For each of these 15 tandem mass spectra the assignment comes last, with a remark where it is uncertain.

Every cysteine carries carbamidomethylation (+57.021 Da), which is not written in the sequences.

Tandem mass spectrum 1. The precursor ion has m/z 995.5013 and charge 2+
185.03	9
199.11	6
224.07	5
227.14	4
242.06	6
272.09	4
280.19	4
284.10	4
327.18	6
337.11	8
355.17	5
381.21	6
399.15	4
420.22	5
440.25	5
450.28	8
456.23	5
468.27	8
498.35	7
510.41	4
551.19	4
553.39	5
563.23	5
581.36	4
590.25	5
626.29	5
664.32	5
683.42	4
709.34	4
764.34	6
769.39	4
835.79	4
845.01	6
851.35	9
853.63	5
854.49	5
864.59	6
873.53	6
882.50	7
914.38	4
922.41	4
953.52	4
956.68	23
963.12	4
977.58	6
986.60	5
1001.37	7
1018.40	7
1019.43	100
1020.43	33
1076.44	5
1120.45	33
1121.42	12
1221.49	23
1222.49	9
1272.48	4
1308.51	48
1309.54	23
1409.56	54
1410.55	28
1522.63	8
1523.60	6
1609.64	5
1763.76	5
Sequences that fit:
  LLGPSLTSTTPASSSSGSSSR[Label:13C(6)15N(4)] 0.99
From protein: Smoothelin (SMTN, P53814)
Measured neutral mass: 1988.988 Da
Ions assigned:
m/z 185.03: y1
m/z 199.11: a2
m/z 227.14: b2
m/z 272.09: y2
m/z 284.10: b3
m/z 381.21: b4
m/z 440.25: a5
m/z 450.28: b5-H2O
m/z 468.27: b5
m/z 510.41: y11^2+
m/z 553.39: a6
m/z 563.23: b6-H2O
m/z 581.36: b6
m/z 590.25: y6
m/z 664.32: b7-H2O
m/z 764.34: y8
m/z 769.39: b8
m/z 851.35: y9
m/z 882.50: y19^2+
m/z 922.41: y10
m/z 953.52: b10-H2O
m/z 986.60: precursor-H2O^2+
m/z 1001.37: y11-H2O
m/z 1019.43: y11
m/z 1020.43: y11 M+1
m/z 1120.45: y12
m/z 1121.42: y12 M+1
m/z 1221.49: y13
m/z 1222.49: y13 M+1
m/z 1308.51: y14
m/z 1309.54: y14 M+1
m/z 1409.56: y15
m/z 1410.55: y15 M+1
m/z 1522.63: y16
m/z 1523.60: y16 M+1
m/z 1609.64: y17
m/z 1763.76: y19

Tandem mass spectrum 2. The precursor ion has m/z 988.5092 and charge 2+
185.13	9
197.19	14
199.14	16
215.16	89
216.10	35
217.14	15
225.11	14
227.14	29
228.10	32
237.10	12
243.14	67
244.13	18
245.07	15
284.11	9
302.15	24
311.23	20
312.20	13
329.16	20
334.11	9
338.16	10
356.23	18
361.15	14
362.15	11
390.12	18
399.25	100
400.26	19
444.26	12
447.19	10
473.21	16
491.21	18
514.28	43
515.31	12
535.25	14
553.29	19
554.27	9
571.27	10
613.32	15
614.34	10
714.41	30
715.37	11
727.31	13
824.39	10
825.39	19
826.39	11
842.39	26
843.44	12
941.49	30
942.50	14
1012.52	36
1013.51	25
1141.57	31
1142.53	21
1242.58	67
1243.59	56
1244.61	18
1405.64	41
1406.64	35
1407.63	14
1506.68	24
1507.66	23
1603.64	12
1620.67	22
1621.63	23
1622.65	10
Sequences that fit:
  EIINTYTEAVQTVDPFK[Label:13C(6)15N(2)] 0.99
From protein: Pre-mRNA-splicing factor SYF1 (XAB2, Q9HCS7)
Measured neutral mass: 1975.004 Da
Ions assigned:
m/z 215.16: a2
m/z 225.11: b2-H2O
m/z 243.14: b2
m/z 284.11: y2-H2O
m/z 302.15: y2
m/z 338.16: b3-H2O
m/z 356.23: b3
m/z 399.25: y3
m/z 400.26: y3 M+1
m/z 514.28: y4
m/z 515.31: y4 M+1
m/z 553.29: b5-H2O
m/z 571.27: b5
m/z 613.32: y5
m/z 714.41: y6
m/z 715.37: y6 M+1
m/z 824.39: y7-H2O
m/z 825.39: y7-NH3
m/z 826.39: y7-NH3 M+1
m/z 842.39: y7
m/z 843.44: y7 M+1
m/z 941.49: y8
m/z 942.50: y8 M+1
m/z 1012.52: y9
m/z 1013.51: y9 M+1
m/z 1141.57: y10
m/z 1142.53: y10 M+1
m/z 1242.58: y11
m/z 1243.59: y11 M+1
m/z 1405.64: y12
m/z 1406.64: y12 M+1
m/z 1506.68: y13
m/z 1507.66: y13 M+1
m/z 1620.67: y14
m/z 1621.63: y14 M+1

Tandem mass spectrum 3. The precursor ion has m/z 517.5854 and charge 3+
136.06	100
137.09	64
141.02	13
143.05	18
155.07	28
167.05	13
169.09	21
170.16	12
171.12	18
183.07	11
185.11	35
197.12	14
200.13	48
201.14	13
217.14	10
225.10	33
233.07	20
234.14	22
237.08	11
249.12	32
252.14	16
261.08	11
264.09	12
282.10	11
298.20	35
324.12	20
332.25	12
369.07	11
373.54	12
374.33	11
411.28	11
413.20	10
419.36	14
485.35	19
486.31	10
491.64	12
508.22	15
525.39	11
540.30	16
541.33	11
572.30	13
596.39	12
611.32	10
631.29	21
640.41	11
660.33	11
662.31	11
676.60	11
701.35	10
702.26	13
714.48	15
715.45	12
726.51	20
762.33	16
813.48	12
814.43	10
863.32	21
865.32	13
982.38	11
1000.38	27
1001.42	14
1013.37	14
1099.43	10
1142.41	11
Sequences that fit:
  NISHVHTMDFSPR[Label:13C(6)15N(4)] 0.99
From protein: U3 small nucleolar RNA-associated protein 18 homolog (UTP18, Q9Y5J1)
Measured neutral mass: 1549.734 Da
Ions assigned:
m/z 185.11: y1
m/z 200.13: a2
m/z 264.09: b7^3+ or y2-H2O
m/z 282.10: y2
m/z 298.20: b3-NH3
m/z 369.07: y3
m/z 413.20: y10^3+
m/z 631.29: y5
m/z 662.31: y11^2+
m/z 762.33: y6
m/z 863.32: y7
m/z 1000.38: y8
m/z 1001.42: y8 M+1
m/z 1099.43: y9

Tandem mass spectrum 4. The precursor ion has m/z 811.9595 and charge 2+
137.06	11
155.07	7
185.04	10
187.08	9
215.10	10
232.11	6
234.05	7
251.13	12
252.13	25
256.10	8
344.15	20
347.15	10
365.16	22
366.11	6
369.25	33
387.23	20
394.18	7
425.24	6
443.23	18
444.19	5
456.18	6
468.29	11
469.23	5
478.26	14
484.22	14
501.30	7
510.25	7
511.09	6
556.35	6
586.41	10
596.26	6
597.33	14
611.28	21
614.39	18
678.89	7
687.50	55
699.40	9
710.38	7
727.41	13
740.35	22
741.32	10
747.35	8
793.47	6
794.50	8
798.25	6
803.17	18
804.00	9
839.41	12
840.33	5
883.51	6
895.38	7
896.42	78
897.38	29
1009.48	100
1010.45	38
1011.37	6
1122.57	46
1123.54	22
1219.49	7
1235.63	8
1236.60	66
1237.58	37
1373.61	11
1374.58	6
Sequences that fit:
  K[Label:13C(6)15N(2)]LHNILGVETGGPGGR[Label:13C(6)15N(4)] 0.99
From protein: Dual specificity tyrosine-phosphorylation-regulated kinase 1A (DYRK1A, Q13627)
Measured neutral mass: 1621.904 Da
Ions assigned:
m/z 185.04: y1
m/z 232.11: b2-H2O
m/z 369.25: b3-H2O
m/z 387.23: b3
m/z 484.22: b4-NH3
m/z 501.30: b4
m/z 510.25: y6
m/z 586.41: a5
m/z 596.26: b5-H2O
m/z 597.33: b5-NH3
m/z 611.28: y7
m/z 614.39: b5
m/z 687.50: y14^2+
m/z 699.40: a6
m/z 710.38: b6-NH3
m/z 727.41: b6
m/z 740.35: y8
m/z 741.32: y8 M+1
m/z 803.17: precursor-H2O^2+
m/z 839.41: y9
m/z 840.33: y9 M+1
m/z 883.51: b8
m/z 896.42: y10
m/z 897.38: y10 M+1
m/z 1009.48: y11
m/z 1010.45: y11 M+1
m/z 1122.57: y12
m/z 1123.54: y12 M+1
m/z 1236.60: y13
m/z 1237.58: y13 M+1
m/z 1373.61: y14
m/z 1374.58: y14 M+1

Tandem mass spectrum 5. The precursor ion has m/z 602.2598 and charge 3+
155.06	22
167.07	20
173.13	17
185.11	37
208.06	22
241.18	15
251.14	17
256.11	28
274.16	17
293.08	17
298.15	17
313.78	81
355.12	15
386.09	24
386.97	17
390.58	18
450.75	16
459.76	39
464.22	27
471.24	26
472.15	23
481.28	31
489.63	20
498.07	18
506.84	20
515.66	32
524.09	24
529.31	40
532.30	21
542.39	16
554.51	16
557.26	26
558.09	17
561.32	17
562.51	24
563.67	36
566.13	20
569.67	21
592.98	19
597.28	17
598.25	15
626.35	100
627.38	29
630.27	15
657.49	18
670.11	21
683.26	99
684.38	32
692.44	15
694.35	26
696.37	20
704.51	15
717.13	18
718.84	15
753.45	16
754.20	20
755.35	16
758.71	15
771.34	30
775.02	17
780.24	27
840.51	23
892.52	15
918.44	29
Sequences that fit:
  GPHHLDNSS[Phospho]PGPGSEAR[Label:13C(6)15N(4)] 0.75
  GPHHLDNS[Phospho]SPGPGSEAR[Label:13C(6)15N(4)] 0.20
These differ only in where the modification sits.
From protein: Ataxin-2-like protein (ATXN2L, Q8WWM7)
Measured neutral mass: 1803.758 Da
Ions assigned, taking the likeliest candidate:
m/z 155.06: b2
m/z 167.07: y1-H2O
m/z 185.11: y1
m/z 256.11: y2
m/z 274.16: b3-H2O
m/z 313.78: y6^2+
m/z 390.58: y8^2+
m/z 464.22: b9-H3PO4^2+
m/z 529.31: y5
m/z 542.39: b5
m/z 569.67: precursor-H3PO4^3+
m/z 626.35: y6
m/z 627.38: y6 M+1
m/z 683.26: y7
m/z 684.38: y7 M+1
m/z 771.34: b7
m/z 780.24: y8

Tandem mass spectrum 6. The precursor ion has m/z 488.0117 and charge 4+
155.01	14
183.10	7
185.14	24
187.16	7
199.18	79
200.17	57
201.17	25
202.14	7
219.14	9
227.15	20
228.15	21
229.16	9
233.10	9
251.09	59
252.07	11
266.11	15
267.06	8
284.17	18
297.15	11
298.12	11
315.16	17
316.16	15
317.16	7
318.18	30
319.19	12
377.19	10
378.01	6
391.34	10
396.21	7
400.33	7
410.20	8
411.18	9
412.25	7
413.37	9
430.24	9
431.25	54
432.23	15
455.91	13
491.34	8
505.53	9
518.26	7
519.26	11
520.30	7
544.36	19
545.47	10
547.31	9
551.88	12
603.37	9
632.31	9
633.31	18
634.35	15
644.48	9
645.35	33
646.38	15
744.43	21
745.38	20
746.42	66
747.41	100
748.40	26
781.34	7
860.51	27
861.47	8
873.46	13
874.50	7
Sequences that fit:
  DYQGPLK[Label:13C(6)15N(2)]EHEVTIFVR[Label:13C(6)15N(4)] 0.99
From protein: ATP-citrate synthase (ACLY, P53396)
Measured neutral mass: 1948.018 Da
Ions assigned:
m/z 185.14: y1
m/z 251.09: a2
m/z 284.17: y2
m/z 431.25: y3
m/z 432.23: y3 M+1
m/z 544.36: y4
m/z 603.37: b10^2+
m/z 645.35: y5
m/z 646.38: y5 M+1
m/z 744.43: y6
m/z 873.46: y7
m/z 874.50: y7 M+1

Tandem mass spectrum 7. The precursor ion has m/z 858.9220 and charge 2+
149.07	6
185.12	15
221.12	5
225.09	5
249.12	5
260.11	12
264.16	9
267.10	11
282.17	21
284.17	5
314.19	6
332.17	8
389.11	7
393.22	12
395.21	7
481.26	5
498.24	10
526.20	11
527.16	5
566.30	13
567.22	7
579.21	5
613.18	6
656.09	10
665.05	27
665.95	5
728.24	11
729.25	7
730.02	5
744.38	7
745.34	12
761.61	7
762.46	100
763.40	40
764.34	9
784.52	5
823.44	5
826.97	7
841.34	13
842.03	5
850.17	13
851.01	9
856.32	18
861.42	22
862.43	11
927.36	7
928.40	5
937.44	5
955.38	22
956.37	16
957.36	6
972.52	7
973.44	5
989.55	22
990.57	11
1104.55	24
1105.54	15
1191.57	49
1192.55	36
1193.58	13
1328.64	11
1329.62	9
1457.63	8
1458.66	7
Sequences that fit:
  MQEHSDQVPVGNIPR[Label:13C(6)15N(4)] 0.99
From protein: DNA replication licensing factor MCM7 (MCM7, P33993)
Measured neutral mass: 1715.829 Da
Ions assigned:
m/z 185.12: y1
m/z 260.11: b2
m/z 264.16: y2-H2O
m/z 282.17: y2
m/z 389.11: b3
m/z 395.21: y3
m/z 498.24: a4
m/z 526.20: b4
m/z 566.30: y5
m/z 613.18: b5
m/z 665.05: y12^2+
m/z 728.24: b6
m/z 729.25: b6 M+1
m/z 744.38: y7-H2O
m/z 745.34: y7-NH3
m/z 762.46: y7
m/z 763.40: y7 M+1
m/z 784.52: y14-H2O^2+
m/z 850.17: precursor-H2O^2+
m/z 856.32: b7
m/z 861.42: y8
m/z 862.43: y8 M+1
m/z 927.36: a8
m/z 937.44: b8-H2O
m/z 955.38: b8
m/z 956.37: b8 M+1
m/z 972.52: y9-NH3
m/z 973.44: y9-NH3 M+1
m/z 989.55: y9
m/z 990.57: y9 M+1
m/z 1104.55: y10
m/z 1105.54: y10 M+1
m/z 1191.57: y11
m/z 1192.55: y11 M+1
m/z 1328.64: y12
m/z 1329.62: y12 M+1
m/z 1457.63: y13
m/z 1458.66: y13 M+1

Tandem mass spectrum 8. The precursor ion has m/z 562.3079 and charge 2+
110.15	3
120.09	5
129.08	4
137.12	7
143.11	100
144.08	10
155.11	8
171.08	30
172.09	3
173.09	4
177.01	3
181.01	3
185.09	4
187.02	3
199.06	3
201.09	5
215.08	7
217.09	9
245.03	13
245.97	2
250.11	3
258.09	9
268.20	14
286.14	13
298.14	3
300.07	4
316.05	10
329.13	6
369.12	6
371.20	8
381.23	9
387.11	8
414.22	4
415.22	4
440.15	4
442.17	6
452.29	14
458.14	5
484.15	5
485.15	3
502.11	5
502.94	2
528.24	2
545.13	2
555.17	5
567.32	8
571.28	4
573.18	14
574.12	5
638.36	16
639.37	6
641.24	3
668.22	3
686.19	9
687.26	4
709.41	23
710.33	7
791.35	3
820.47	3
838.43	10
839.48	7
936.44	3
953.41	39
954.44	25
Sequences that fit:
  AVDEAADALLK[Label:13C(6)15N(2)] 0.99
From protein: MICOS complex subunit MIC60 (IMMT, Q16891)
Measured neutral mass: 1122.601 Da
Ions assigned:
m/z 137.12: y1-H2O
m/z 143.11: a2
m/z 155.11: y1
m/z 171.08: b2
m/z 250.11: y2-H2O
m/z 258.09: a3
m/z 268.20: y2
m/z 286.14: b3
m/z 381.23: y3
m/z 387.11: a4
m/z 452.29: y4
m/z 567.32: y5
m/z 638.36: y6
m/z 639.37: y6 M+1
m/z 709.41: y7
m/z 710.33: y7 M+1
m/z 820.47: y8-H2O
m/z 838.43: y8
m/z 936.44: y9-NH3
m/z 953.41: y9
m/z 954.44: y9 M+1

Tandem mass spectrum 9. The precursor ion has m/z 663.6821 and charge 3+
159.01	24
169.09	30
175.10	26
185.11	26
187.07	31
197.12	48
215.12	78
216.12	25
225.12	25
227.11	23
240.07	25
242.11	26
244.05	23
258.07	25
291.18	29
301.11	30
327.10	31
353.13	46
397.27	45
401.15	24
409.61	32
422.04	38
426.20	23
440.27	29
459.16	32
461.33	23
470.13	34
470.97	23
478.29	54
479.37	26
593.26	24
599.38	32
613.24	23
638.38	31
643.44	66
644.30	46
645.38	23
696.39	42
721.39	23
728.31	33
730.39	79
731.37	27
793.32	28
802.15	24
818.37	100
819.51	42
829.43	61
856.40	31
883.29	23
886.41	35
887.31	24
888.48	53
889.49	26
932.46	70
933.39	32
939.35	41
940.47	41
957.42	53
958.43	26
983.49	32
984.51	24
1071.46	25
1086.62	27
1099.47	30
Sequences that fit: not identified
Measured neutral mass: 1988.024 Da

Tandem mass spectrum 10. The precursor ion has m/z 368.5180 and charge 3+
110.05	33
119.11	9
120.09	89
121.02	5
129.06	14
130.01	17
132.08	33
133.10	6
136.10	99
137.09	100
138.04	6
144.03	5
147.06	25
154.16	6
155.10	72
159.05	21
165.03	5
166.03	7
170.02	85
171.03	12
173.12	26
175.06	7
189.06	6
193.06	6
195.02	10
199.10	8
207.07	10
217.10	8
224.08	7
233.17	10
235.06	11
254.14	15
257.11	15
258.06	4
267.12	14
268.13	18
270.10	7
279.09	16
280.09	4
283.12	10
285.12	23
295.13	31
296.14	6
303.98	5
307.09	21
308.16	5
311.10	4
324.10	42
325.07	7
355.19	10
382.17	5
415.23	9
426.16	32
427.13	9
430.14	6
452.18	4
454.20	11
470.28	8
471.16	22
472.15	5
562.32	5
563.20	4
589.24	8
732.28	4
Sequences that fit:
  WHFYDTVK[Label:13C(6)15N(2)] 0.99
From protein: Succinate dehydrogenase [ubiquinone] flavoprotein subunit, mitochondrial (SDHA, P31040)
Measured neutral mass: 1102.532 Da
Ions assigned:
m/z 110.05: Imm-H
m/z 120.09: Imm-F
m/z 136.10: Imm-Y
m/z 137.09: y1-H2O
m/z 155.10: y1
m/z 159.05: Imm-W
m/z 254.14: y2
m/z 324.10: b2
m/z 355.19: y3
m/z 426.16: b6^2+
m/z 470.28: y4
m/z 471.16: b3
m/z 472.15: b3 M+1

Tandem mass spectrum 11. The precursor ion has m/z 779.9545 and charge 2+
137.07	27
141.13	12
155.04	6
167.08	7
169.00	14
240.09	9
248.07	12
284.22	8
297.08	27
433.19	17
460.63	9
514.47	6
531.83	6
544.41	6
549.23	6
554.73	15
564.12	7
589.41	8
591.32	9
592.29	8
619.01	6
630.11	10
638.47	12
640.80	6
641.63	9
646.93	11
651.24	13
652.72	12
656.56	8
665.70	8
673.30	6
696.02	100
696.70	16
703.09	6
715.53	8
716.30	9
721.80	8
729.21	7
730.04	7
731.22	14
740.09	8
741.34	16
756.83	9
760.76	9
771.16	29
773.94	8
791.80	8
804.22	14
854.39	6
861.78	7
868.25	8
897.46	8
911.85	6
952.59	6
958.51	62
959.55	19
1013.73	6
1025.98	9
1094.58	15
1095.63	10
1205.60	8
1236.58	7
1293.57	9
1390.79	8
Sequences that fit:
  PAPAQK[Label:13C(6)15N(2)]PAQLK[Label:13C(6)15N(2)]EEK[Label:13C(6)15N(2)] 0.99
Measured neutral mass: 1557.894 Da
Ions assigned:
m/z 137.07: y1-H2O
m/z 141.13: a2
m/z 155.04: y1
m/z 169.00: b2
m/z 248.07: b3-H2O
m/z 284.22: y2
m/z 549.23: y4
m/z 638.47: b12^2+ or y11-H2O^2+
m/z 696.02: y12^2+
m/z 731.22: y13^2+
m/z 741.34: a8
m/z 771.16: precursor-H2O^2+
m/z 897.46: b9
m/z 958.51: y8
m/z 959.55: y8 M+1
m/z 1094.58: y9
m/z 1095.63: y9 M+1
m/z 1205.60: y10-NH3
m/z 1293.57: y11
m/z 1390.79: y12

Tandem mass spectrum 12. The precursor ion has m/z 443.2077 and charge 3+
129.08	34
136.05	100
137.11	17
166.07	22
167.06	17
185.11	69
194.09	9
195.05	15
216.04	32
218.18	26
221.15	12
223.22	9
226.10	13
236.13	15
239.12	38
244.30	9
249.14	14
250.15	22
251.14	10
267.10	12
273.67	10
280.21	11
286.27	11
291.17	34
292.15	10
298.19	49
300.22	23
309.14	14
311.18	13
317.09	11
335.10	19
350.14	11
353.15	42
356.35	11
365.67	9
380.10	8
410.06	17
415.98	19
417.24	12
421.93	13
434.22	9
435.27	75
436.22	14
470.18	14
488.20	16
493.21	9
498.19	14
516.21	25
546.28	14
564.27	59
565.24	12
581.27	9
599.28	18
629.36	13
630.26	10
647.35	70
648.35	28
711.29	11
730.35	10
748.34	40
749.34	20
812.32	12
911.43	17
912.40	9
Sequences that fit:
  HTNYTM[Oxidation]EHIR[Label:13C(6)15N(4)] 0.99
Measured neutral mass: 1326.601 Da
Ions assigned:
m/z 136.05: Imm-Y
m/z 185.11: y1
m/z 218.18: y3^2+
m/z 221.15: b2-H2O
m/z 239.12: b2
m/z 280.21: y2-H2O
m/z 298.19: y2
m/z 309.14: b5^2+
m/z 335.10: b3-H2O
m/z 353.15: b3
m/z 356.35: y5^2+
m/z 417.24: y3-H2O
m/z 435.27: y3
m/z 436.22: y3 M+1
m/z 488.20: y7^2+ or a4
m/z 498.19: b4-H2O
m/z 516.21: b4
m/z 546.28: y4-H2O
m/z 564.27: y4
m/z 565.24: y4 M+1
m/z 599.28: b5-H2O
m/z 711.29: y5
m/z 812.32: y6

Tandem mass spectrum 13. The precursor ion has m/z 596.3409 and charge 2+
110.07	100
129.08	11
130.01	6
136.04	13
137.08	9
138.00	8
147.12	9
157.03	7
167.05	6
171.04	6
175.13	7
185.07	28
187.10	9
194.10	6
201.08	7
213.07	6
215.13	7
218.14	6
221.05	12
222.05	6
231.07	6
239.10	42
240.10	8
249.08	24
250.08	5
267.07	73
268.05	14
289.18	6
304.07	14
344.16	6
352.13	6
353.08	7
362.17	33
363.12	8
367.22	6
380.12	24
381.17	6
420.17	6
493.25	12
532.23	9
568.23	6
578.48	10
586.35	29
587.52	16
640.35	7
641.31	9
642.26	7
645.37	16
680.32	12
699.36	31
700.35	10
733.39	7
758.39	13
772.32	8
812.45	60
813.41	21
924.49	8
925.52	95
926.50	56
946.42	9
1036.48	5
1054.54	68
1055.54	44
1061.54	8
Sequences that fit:
  HEILLSQSVR[Label:13C(6)15N(4)] 0.99
From protein: Delta-1-pyrroline-5-carboxylate synthase (ALDH18A1, P54886)
Measured neutral mass: 1190.667 Da
Ions assigned:
m/z 167.05: y1-H2O
m/z 185.07: y1
m/z 239.10: a2
m/z 249.08: b2-H2O
m/z 267.07: b2
m/z 352.13: a3
m/z 353.08: y3-H2O
m/z 362.17: b3-H2O
m/z 380.12: b3
m/z 381.17: b3 M+1
m/z 493.25: b4
m/z 568.23: y5-H2O
m/z 586.35: y5
m/z 699.36: y6
m/z 700.35: y6 M+1
m/z 812.45: y7
m/z 813.41: y7 M+1
m/z 925.52: y8
m/z 926.50: y8 M+1
m/z 1036.48: y9-H2O
m/z 1054.54: y9
m/z 1055.54: y9 M+1

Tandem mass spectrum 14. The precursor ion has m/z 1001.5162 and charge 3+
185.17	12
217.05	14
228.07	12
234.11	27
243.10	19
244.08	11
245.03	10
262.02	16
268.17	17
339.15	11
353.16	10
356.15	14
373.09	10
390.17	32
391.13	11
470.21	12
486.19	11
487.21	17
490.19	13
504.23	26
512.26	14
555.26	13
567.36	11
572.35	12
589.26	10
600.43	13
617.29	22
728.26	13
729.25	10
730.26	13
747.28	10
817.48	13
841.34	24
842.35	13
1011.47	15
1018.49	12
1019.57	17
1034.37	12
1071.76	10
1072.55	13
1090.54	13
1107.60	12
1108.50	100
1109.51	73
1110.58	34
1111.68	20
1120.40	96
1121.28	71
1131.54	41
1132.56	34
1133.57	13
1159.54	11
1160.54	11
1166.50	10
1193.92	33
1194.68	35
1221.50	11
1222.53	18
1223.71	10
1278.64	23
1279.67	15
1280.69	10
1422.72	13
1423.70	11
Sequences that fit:
  NFQNIFPPSATLHLSNIPPSVSEEDLK[Label:13C(6)15N(2)] 0.99
From protein: Polypyrimidine tract-binding protein 1 (PTBP1, P26599)
Measured neutral mass: 3001.527 Da
Ions assigned:
m/z 234.11: a2
m/z 262.02: b2
m/z 268.17: y2
m/z 373.09: b3-NH3
m/z 390.17: b3
m/z 391.13: b3 M+1
m/z 486.19: b4-H2O
m/z 487.21: b4-NH3
m/z 504.23: b4
m/z 512.26: y4
m/z 589.26: a5
m/z 617.29: b5
m/z 728.26: y6
m/z 747.28: b6-NH3 or y21^3+
m/z 1011.47: y9
m/z 1071.76: y20^2+
m/z 1090.54: y10-H2O
m/z 1108.50: y10
m/z 1109.51: y10 M+1
m/z 1120.40: y21^2+
m/z 1193.92: y22^2+
m/z 1221.50: y11
m/z 1422.72: y13
m/z 1423.70: y13 M+1

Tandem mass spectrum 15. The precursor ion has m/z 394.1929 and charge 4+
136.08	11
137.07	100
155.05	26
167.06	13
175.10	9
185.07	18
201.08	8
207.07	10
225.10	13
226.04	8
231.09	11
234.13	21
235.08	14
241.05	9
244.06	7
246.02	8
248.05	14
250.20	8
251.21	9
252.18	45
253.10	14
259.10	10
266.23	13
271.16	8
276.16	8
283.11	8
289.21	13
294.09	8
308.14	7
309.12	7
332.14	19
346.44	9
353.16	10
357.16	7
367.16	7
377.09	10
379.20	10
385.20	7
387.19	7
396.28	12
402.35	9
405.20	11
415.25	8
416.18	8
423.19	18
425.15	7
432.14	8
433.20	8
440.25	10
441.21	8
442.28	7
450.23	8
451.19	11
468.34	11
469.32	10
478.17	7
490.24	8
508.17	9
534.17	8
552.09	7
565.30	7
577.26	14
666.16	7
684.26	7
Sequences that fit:
  IK[Label:13C(6)15N(2)]EEMNEDHSTPK[Label:13C(6)15N(2)] 0.99
From protein: Serine/threonine-protein kinase TAO3 (TAOK3, Q9H2K8)
Measured neutral mass: 1572.742 Da
Ions assigned:
m/z 137.07: y1-H2O
m/z 155.05: y1
m/z 234.13: y2-H2O
m/z 250.20: b2
m/z 252.18: y2
m/z 353.16: y3
m/z 377.09: b6^2+
m/z 379.20: b3
m/z 423.19: y4-NH3
m/z 440.25: y4
m/z 468.34: y8^2+
m/z 508.17: b4
m/z 534.17: y9^2+
m/z 577.26: y5

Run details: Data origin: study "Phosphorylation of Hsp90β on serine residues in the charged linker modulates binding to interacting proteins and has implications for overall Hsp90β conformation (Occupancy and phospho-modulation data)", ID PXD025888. Species of origin: Homo sapiens. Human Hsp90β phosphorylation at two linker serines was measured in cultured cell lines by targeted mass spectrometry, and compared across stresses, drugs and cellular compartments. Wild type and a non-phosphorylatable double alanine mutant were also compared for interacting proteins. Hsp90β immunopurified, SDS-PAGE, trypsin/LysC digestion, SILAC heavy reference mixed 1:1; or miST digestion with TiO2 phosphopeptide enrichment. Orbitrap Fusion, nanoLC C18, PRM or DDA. Instrument for these spectra: Orbitrap Fusion. MS2 resolution: low (0.5 m/z tolerance).